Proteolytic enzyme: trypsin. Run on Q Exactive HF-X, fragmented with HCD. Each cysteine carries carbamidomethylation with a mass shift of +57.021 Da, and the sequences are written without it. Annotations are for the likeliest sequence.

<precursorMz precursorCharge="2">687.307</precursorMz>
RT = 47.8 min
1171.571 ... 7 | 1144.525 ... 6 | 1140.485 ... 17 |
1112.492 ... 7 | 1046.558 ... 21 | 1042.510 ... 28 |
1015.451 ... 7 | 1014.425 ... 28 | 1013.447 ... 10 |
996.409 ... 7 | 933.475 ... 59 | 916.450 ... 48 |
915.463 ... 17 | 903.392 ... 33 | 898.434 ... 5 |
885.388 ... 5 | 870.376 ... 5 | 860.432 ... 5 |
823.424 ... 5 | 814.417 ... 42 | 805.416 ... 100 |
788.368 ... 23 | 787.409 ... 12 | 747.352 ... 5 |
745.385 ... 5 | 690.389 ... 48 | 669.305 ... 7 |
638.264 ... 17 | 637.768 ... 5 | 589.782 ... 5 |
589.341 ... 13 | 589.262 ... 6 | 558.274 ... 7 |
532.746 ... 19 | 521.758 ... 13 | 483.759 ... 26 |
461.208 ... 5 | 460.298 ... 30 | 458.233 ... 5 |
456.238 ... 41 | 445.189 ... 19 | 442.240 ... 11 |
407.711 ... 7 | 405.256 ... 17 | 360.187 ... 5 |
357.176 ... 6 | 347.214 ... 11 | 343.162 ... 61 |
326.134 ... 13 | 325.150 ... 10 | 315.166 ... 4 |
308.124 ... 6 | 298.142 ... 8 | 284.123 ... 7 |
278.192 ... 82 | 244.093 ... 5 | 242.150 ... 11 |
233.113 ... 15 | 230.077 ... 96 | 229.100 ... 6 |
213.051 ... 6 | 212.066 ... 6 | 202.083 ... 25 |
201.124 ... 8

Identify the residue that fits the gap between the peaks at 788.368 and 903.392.
With a residue mass of 115.027, aspartate (D) matches the gap of 115.024.

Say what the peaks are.
278.192 -> y2 +PR[Label:13C(6)]; 445.189 -> y3 +S[Phospho]; 558.274 -> y4 +I; 788.368 -> y6 +TE; 903.392 -> y7 +D; 1144.525 -> y9 +LQ; 230.077 -> b2 +ND; 343.162 -> b3 +L; 347.214 -> y3-H3PO4; 460.298 -> y4-H3PO4; 589.341 -> y5-H3PO4; 669.305 -> y5-H2O; 690.389 -> y6-H3PO4; 805.416 -> y7-H3PO4; 885.388 -> y7-H2O; 933.475 -> y8-H3PO4; 1013.447 -> y8-H2O; 1014.425 -> y8-NH3; 1046.558 -> y9-H3PO4; 212.066 -> b2-H2O; 213.051 -> b2-NH3; 325.150 -> b3-H2O; 326.134 -> b3-NH3; 202.083 -> a2; 315.166 -> a3; 242.150 -> internal LQ; 244.093 -> internal QD; 357.176 -> internal DLQ

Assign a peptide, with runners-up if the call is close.
NDLQDTEIS[Phospho]PR[Label:13C(6)]
Certainty: 99%